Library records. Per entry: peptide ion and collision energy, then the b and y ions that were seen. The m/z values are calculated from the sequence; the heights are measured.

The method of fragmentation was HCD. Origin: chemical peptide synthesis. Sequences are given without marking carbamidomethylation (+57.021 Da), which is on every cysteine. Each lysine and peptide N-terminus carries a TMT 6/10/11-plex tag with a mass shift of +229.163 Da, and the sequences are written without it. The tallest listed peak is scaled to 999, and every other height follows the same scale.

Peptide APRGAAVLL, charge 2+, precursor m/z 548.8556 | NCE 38
132.102, 170 [y1+]
245.186, 430 [y2+]
301.207, 230 [b1+]
306.195, 50 [b4++]
341.714, 60 [b5++]
344.254, 10 [y3+]
377.232, 400 [b6++]
415.292, 10 [y4+]
426.766, 999 [b7++]
483.308, 909 [b8++]
554.361, 30 [b3+]
682.420, 20 [b5+]
699.451, 10 [y7+]
753.457, 140 [b6+]
796.504, 200 [y8+]
852.525, 320 [b7+]
965.609, 70 [b8+]

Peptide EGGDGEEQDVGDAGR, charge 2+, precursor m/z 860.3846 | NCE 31
175.119, 70 [y1+]
232.140, 30 [y2+]
303.178, 999 [y3+]
359.213, 220 [b1+]
416.234, 40 [b2+]
418.204, 20 [y4+]
473.256, 40 [b3+]
475.226, 60 [y5+]
574.294, 849 [y6+]
588.283, 799 [b4+]
645.304, 20 [b5+]
689.321, 50 [y7+]
774.347, 150 [b6+]
817.380, 150 [y8+]
903.389, 160 [b7+]
946.422, 90 [y9+]
1031.448, 70 [b8+]
1132.487, 679 [y11+]
1146.475, 719 [b9+]
1245.543, 130 [b10+]
1247.513, 40 [y12+]
1302.565, 50 [b11+]
1304.535, 40 [y13+]
1361.556, 180 [y14+]
1417.592, 719 [b12+]
1488.629, 40 [b13+]
1545.650, 60 [b14+]

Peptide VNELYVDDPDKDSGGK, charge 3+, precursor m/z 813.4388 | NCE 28
329.239, 50 [b1+]
443.282, 10 [b2+]
525.321, 250 [y6++]
572.324, 30 [b3+]
577.351, 60 [y4+]
631.361, 999 [y8++]
685.408, 30 [b4+]
688.875, 130 [y9++]
692.378, 10 [y5+]
746.388, 20 [y10++]
795.922, 10 [y11++]
848.472, 10 [b5+]
877.454, 10 [y12++]
931.483, 20 [b12++]
933.996, 10 [y13++]
1055.539, 10 [y15++]
1062.567, 30 [b7+]
1177.594, 70 [b8+]